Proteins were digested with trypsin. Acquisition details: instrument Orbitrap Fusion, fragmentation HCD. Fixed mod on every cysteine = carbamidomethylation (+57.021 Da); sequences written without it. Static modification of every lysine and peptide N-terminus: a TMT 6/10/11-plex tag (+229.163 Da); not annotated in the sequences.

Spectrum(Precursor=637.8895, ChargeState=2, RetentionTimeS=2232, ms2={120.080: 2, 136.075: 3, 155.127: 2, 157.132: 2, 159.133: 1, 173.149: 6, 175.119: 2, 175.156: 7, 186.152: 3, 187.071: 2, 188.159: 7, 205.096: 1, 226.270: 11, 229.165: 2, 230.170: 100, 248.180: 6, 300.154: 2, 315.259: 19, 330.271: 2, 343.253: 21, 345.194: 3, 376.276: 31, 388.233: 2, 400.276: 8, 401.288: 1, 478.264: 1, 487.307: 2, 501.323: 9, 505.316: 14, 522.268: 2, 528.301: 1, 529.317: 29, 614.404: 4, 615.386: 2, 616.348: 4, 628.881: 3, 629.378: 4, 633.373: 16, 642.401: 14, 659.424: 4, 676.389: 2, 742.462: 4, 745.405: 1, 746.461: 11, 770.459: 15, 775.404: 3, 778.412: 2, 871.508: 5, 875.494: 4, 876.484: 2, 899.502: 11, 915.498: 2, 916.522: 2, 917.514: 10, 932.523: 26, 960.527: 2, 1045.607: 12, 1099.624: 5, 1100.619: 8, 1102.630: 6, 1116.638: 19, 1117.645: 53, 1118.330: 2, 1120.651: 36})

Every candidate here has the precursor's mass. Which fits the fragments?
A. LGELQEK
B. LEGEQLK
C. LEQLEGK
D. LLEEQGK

LGELQEK, labeled A. Count the b and y ions that match: 12 for A, 6 for B, 4 for C and 4 for D.

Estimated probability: 99%
Ions assigned: 376.276 = y1; 505.316 = y2; 633.373 = y3; 746.461 = y4; 875.494 = y5; 932.523 = y6; 343.253 = b1; 400.276 = b2; 529.317 = b3; 642.401 = b4; 770.459 = b5; 899.502 = b6; 487.307 = y2-H2O; 616.348 = y3-NH3; 915.498 = y6-NH3; 315.259 = a1; 501.323 = a3; 614.404 = a4; 742.462 = a5; 871.508 = a6; 628.881 = p-H2O++; 629.378 = p-NH3++; 187.071 = int. GE; 300.154 = int. GEL; 230.170 = whole tag